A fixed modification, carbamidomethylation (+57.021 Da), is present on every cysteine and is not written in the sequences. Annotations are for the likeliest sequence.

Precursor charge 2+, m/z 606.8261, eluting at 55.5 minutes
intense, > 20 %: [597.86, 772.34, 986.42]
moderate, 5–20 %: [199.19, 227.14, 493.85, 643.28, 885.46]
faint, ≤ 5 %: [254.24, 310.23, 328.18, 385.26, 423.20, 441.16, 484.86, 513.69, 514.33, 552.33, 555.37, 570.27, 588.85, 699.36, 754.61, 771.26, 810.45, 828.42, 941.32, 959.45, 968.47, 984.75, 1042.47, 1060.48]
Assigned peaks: 254.24 -> y2 +TK(+6), 385.26 -> y3 +M, 514.33 -> y4 +E, 643.28 -> y5 +E, 772.34 -> y6 +E, 885.46 -> y7 +L, 986.42 -> y8 +T, 493.85 -> y8^2, 227.14 -> b2 +LI, 328.18 -> b3 +T, 570.27 -> b5 +LE, 699.36 -> b6 +E, 828.42 -> b7 +E, 959.45 -> b8 +M, 1060.48 -> b9 +T, 968.47 -> y8-H2O, 310.23 -> b3-H2O, 423.20 -> b4-H2O, 552.33 -> b5-H2O, 810.45 -> b7-H2O, 1042.47 -> b9-H2O, 199.19 -> a2, 597.86 -> precursor-H2O^2
ID: LITLEEEMTK(+6) (confidence 0.99)
Elemental formula: C46[13C]6H91N11O19S
Calculated monoisotopic mass: 1211.6415 Da
Precursor mass error: -3.1 ppm
Share of listed intensity explained: 94%
Cleavages seen: 8 of 9
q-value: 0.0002
From protein: Protein disulfide-isomerase (P4hb, P09103)
Position in protein: 319-328
Protein's organism: Mus musculus
Measured neutral mass: 1211.638 Da

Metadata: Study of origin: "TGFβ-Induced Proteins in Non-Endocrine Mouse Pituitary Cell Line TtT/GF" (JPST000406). Sample origin: Mus musculus. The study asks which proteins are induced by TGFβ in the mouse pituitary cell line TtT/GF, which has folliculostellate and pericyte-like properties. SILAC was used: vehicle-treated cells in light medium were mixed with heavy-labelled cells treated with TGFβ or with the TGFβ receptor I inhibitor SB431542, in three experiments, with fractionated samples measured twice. Recorded for this sample: strain: TtT/GF; material: cultured cells; silac mix: vehicle (light) and TGFβ (heavy); fraction: fraction 3. Proteins were cut into peptides with trypsin. Spectra from LTQ Orbitrap. Fragment m/z values are accurate only to about 0.5.